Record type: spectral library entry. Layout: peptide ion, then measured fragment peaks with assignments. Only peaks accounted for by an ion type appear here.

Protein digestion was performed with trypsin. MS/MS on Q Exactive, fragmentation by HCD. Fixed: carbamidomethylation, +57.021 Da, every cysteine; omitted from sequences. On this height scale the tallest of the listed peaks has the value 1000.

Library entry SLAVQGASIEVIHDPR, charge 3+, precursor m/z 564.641
> 143.1178 [98] (int(AV-CO))
> 171.1130 [55] (int(AV))
> 173.1284 [456] (a2)
> 175.1190 [115] (y1)
> 186.0873 [33] (int(QG))
> 201.1233 [312] (b2)
> 216.0987 [11] (int(GAS))
> 228.1342 [34] (int(VQ))
> 253.0933 [24] (int(HD))
> 255.1451 [13] (y2-NH3)
> 257.1246 [12] (int(QGA))
> 272.1721 [1000] (y2)
> 299.1708 [27] (int(AVQ))
> 343.2333 [28] (a4)
> 366.1764 [12] (int(IHD))
> 371.2280 [24] (b4)
> 387.1974 [22] (y3)
> 524.2532 [47] (y4)
> 597.3196 [11] (y11(2+))
> 637.3407 [64] (y5)
> 652.3391 [23] (y12-H2O(2+))
> 652.8331 [43] (y12-NH3(2+))
> 661.3467 [21] (y12(2+))
> 736.4088 [46] (y6)
> 746.3950 [11] (y14(2+))
> 865.4469 [105] (y7)
> 978.5372 [12] (y8)
> 1065.5636 [47] (y9)
> 1193.6343 [41] (y11)
Assignment confidence: very strong, 99%

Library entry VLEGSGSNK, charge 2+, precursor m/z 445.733
> 72.0816 [738] (V immonium)
> 84.0452 [66] (E-H2O immonium)
> 84.0814 [416] (K-NH3 immonium)
> 86.0971 [849] (L/I immonium)
> 102.0555 [33] (E immonium)
> 129.1023 [1000] (y1-H2O)
> 130.0862 [97] (y1-NH3)
> 147.1129 [303] (y1)
> 185.1648 [854] (a2)
> 213.1596 [362] (b2)
> 215.1393 [79] (int(LE-CO))
> 243.1344 [29] (int(LE))
> 261.1558 [86] (y2)
> 492.2394 [48] (y5)
> 549.2630 [285] (y6)
> 660.2921 [156] (y7-H2O)
> 678.3060 [430] (y7)
> 791.3842 [109] (y8)
Assignment confidence: very strong, 99%

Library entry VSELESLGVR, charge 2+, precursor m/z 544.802
> 84.0448 [133] (E-H2O immonium)
> 86.0970 [926] (L/I immonium)
> 102.0554 [496] (E immonium)
> 159.1122 [495] (a2)
> 169.0970 [285] (b2-H2O)
> 175.1190 [592] (y1)
> 187.1077 [535] (b2)
> 298.1393 [562] (b3-H2O)
> 316.1487 [165] (b3)
> 330.1660 [133] (int(SEL))
> 331.2056 [374] (y3)
> 444.2915 [140] (y4)
> 531.3239 [667] (y5)
> 660.3652 [1000] (y6)
> 773.4497 [686] (y7)
> 902.4946 [555] (y8)
> 989.5244 [563] (y9)
Assignment confidence: very strong, 99%

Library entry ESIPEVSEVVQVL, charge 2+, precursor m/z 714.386
> 101.0714 [431] (Q immonium)
> 132.1019 [466] (y1)
> 199.0713 [452] (b2-H2O)
> 217.0816 [470] (b2)
> 231.1702 [1000] (y2)
> 298.1753 [118] (int(SIP))
> 312.1553 [659] (b3-H2O)
> 316.1501 [260] (int(EVS))
> 326.1709 [723] (int(PEV))
> 327.2044 [316] (int(VVQ))
> 330.1652 [186] (b3)
> 341.2184 [338] (y3-H2O)
> 359.2292 [336] (y3)
> 409.2079 [94] (b4-H2O)
> 413.2014 [166] (int(PEVS))
> 415.2189 [272] (int(VSEV))
> 538.2505 [92] (b5-H2O)
> 542.2462 [419] (int(PEVSE))
> 637.3187 [372] (b6-H2O)
> 641.3132 [964] (int(PEVSEV))
> 655.3293 [168] (b6)
> 724.3553 [125] (b7-H2O)
> 853.3918 [186] (b8-H2O)
> 871.3989 [252] (b8)
> 952.4628 [451] (b9-H2O)
> 970.4715 [411] (b9)
> 1051.5309 [167] (b10-H2O)
> 1069.5389 [138] (b10)
> 1098.5992 [115] (y10)
> 1179.5801 [91] (b11-H2O)
> 1197.6049 [106] (b11)
Assignment confidence: very strong, 99%